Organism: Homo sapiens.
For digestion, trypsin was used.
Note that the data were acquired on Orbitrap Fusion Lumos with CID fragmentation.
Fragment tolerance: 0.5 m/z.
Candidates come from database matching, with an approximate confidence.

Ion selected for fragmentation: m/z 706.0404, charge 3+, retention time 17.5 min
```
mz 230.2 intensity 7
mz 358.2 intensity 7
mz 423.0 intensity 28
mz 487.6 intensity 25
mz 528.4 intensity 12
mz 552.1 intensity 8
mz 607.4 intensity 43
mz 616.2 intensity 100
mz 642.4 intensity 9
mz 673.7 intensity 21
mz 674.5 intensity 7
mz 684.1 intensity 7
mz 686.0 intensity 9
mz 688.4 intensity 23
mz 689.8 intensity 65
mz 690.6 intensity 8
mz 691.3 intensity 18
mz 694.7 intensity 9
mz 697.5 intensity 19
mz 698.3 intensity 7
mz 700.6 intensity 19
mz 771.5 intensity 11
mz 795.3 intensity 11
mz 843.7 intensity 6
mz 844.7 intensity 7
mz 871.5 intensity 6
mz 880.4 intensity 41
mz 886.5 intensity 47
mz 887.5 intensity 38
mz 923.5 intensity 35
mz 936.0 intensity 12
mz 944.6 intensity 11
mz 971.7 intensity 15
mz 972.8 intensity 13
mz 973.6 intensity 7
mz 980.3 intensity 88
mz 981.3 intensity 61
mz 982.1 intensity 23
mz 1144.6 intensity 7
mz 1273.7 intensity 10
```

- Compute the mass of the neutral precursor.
  2115.099 Da, found by subtracting 1.00728 from the m/z and multiplying the difference by 3.

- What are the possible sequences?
  1) [TMT6plex]-QGINEDQEESQK[TMT6plex]PR | 0.99

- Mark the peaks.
  616.2 (y8++), 886.5 (b6+), 880.4 (y13++), 423.0 (y5++), 487.6 (y6++), 673.7 (y9++), 971.7 (b13++), 528.4 (b3+), 771.5 (b5+), 795.3 (y11++), 642.4 (b4+), 552.1 (y7++), 844.7 (y5+), 358.2 (b1+)

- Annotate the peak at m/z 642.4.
  Identity of m/z 642.4: b4+ - the first 4 residues (QGIN), charge 1+.